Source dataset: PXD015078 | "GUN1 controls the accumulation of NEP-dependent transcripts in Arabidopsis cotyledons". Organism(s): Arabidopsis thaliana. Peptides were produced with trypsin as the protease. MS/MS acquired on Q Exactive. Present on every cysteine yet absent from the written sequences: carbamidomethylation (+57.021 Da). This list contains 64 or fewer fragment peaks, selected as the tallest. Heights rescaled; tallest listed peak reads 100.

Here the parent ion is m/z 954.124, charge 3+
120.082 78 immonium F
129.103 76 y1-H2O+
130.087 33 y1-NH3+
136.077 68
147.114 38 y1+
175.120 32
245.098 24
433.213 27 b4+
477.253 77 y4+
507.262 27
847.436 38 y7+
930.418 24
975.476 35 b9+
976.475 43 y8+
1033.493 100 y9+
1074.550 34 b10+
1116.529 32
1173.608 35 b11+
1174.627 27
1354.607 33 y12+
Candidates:
1. LGFDEGKDIVVSVM[Oxidation]SSM[Oxidation]GEEQICAVK: 90%
Modifications: oxidation on M14 and oxidation on M17
Elemental formula: C120H198N30O44S3
Matched intensity: 73%
Backbone bonds with an ion: 10 of 25